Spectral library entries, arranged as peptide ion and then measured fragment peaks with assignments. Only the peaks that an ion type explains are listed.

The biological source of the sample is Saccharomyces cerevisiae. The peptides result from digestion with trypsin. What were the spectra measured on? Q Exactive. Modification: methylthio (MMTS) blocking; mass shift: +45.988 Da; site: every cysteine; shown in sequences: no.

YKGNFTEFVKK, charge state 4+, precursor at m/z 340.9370
102.055 9 immonium E
120.081 100 immonium F
129.102 56 y1-H2O
130.086 10 y1-NH3
136.075 73 immonium Y
147.112 17 y1
219.148 3 int FV-CO
221.127 3 int FT-CO
228.170 8 int VK
247.143 5 int FV
249.123 3 int FT
257.196 5 y2-H2O
258.180 2 y2-NH3
261.175 4 y4²⁺
275.207 14 y2
277.116 2 int EF
292.163 3 b2
300.167 2 y7³⁺
316.691 14 y5-H2O²⁺
349.187 2 b3
374.277 8 y3
376.221 6 y6²⁺
446.201 4 b4-NH3
463.230 2 b4
504.279 1 int EFVK
521.343 19 y4
632.378 2 y5-H2O
650.384 8 y5
751.423 4 y6
Posterior probability: 0.99

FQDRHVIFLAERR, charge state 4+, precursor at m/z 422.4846
120.080 100 immonium F
158.091 8 y1-NH3
166.112 15 y2²⁺
175.118 48 y1
276.133 4 b2
396.227 14 y6²⁺
452.767 21 y7²⁺
471.269 4 y11³⁺
513.953 10 y12³⁺
627.357 6 y5-NH3
684.318 8 b5
Posterior probability: 0.98